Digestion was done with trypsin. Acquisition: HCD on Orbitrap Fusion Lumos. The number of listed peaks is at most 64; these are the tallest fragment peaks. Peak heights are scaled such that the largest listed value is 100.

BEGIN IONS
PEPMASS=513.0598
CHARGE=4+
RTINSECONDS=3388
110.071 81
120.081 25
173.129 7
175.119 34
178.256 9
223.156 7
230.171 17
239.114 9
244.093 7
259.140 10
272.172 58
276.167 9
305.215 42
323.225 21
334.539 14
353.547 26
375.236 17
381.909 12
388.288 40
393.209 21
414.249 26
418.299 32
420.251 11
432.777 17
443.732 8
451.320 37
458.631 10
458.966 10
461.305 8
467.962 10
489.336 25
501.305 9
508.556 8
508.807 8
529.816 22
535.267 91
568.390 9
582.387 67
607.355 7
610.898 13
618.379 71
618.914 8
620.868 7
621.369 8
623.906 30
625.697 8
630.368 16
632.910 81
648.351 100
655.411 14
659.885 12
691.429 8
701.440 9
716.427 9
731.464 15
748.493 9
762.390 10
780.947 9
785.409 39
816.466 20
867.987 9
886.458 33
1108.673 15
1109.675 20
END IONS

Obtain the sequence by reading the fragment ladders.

The 4+ precursor at m/z 513.0598 corresponds to a neutral mass of 2048.210 Da.

y series, C-terminal end first, starting from the mass of water plus a proton (19.018):
y1 175.119: +156.101 = R
y2 276.167: +101.048 = T
y3 375.236: +99.069 = V
y4 535.267: +160.031 = C(+57.02)
y5 648.351: +113.084 = L/I
y6 785.409: +137.058 = H
y7 886.458: +101.049 = T
Delta (MH+ - last y): 1162.76 = residues left unassigned

b ions read from the N-terminal end; the starting point is a proton (1.007):
b1 418.299: +417.292 = L/I with the terminal +304.21
b2 489.336: +71.037 = A
b3 618.379: +129.043 = E
b4 731.464: +113.085 = L/I

From b 731.464, y 886.458 and the neutral mass: 432.30 = K(+304.21)

Result: [TMTpro]-LAELK[TMTpro]THIC[Carbamidomethyl]VTR, 2048.206 Da (calculated). Caveat: nothing in these steps tells L from I.

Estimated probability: 99%
Fragment annotation: 110.07 imm H; 175.12 y1; 239.11 int TH; 259.14 y2-NH3; 276.17 y2; 305.22 whole tag; 375.24 y3; 393.21 y6^2; 418.30 b1; 443.73 y7^2; 467.96 b7^3; 489.34 b2; 508.56 precursor-H2O^4; 508.81 precursor-NH3^4; 535.27 y4; 582.39 b5^2; 618.38 b3; 623.91 b6-H2O^2; 632.91 b6^2; 648.35 y5; 659.89 y8^2; 701.44 b7^2; 716.43 y9^2; 731.46 b4; 780.95 y10^2; 785.41 y6; 816.47 y11^2; 886.46 y7